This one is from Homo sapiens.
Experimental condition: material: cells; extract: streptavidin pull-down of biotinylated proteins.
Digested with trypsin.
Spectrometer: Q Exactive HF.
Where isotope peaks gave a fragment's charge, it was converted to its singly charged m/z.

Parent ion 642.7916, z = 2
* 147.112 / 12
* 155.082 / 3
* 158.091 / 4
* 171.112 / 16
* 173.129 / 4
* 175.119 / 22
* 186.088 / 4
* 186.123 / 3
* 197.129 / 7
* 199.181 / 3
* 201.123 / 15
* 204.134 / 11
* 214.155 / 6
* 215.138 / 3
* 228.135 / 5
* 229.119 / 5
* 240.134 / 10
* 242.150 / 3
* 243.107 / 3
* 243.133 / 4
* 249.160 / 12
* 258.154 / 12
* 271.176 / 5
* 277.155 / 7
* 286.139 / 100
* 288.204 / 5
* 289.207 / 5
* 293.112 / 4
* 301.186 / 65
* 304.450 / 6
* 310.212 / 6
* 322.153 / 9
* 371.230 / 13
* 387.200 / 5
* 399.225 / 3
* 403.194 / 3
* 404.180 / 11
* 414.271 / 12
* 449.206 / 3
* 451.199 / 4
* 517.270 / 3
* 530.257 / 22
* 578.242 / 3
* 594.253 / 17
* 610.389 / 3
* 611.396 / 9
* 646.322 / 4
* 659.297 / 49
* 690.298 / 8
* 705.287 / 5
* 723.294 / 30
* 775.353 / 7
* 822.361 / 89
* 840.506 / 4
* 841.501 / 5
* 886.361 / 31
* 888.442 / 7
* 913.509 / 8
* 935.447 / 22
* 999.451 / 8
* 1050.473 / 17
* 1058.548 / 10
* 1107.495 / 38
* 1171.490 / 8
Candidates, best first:
1. LGDLYEE[Methyl]EM[Oxidation]R, probability 85%
2. LGDLYEEE[Methyl]M[Oxidation]R, probability 5%
Mods: methylation on E7 and oxidation on M9
Formula: C54H85N13O21S
Precursor mass error: -1.3 ppm
Intensity explained: 62%
Source protein: Vimentin (VIM, P08670)
Position in protein: 146-155
Species: Homo sapiens
Measured neutral mass: 1283.569 Da
Fragment matches, taking the likeliest candidate: 175.119 = y1, 322.153 = y2, 451.199 = y3, 594.253 = y4, 723.294 = y5, 886.361 = y6, 999.451 = y7, 1171.490 = y9, 171.112 = b2, 286.139 = b3, 399.225 = b4, 158.091 = y1-NH3, 258.154 = y2-CH4SO, 387.200 = y3-CH4SO, 530.257 = y4-CH4SO, 659.297 = y5-CH4SO, 705.287 = y5-H2O, 822.361 = y6-CH4SO, 935.447 = y7-CH4SO, 1050.473 = y8-CH4SO, 1107.495 = y9-CH4SO, 371.230 = a4